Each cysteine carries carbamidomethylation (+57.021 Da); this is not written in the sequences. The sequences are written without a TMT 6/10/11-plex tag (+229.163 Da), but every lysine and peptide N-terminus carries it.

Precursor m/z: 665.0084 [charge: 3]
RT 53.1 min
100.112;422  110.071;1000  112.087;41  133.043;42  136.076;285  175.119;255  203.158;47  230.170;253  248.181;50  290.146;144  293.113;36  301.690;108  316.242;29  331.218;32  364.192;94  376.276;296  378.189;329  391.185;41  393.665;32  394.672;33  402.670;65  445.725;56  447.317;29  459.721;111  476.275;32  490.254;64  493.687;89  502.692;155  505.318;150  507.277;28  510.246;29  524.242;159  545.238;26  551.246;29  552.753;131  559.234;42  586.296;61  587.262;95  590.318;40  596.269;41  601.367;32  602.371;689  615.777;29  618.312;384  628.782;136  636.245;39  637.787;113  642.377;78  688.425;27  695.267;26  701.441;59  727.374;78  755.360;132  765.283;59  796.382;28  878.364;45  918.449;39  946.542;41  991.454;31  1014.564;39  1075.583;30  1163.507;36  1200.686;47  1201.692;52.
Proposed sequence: CVQ(deam)HYEGSTVPEK (55%); else something unlisted (45%)
Neutral mass: 1992.003 Da
Fragment ions: imm H = 110.071; y3 = 602.371; b3 = 618.312; b4^2+ = 378.189; y1 = 376.276; imm Y = 136.076; tag ion = 230.170; b6^2+ = 524.242; y2 = 505.318; b7^2+ = 552.753; b9-H2O^2+ = 637.787; b5^2+ = 459.721; y3^2+ = 301.690; b8-H2O^2+ = 587.262; y4 = 701.441; imm C(cam) = 133.043; y7 = 946.542; b8^2+ = 596.269; a3 = 590.318; internal YE = 293.113; y8 = 1075.583

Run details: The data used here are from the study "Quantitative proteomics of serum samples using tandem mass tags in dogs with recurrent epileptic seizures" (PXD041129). The sample was obtained from Canis lupus. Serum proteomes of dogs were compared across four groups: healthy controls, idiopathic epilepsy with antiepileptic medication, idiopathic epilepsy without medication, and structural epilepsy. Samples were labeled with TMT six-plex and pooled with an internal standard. Serum proteins reduced, alkylated, acetone precipitated, trypsin digested, TMT six-plex labeled, combined with internal standard pool; nanoLC C18 120 min gradient, Q Exactive Plus DDA Top8. Sample details: material: serum. The sample was digested using trypsin.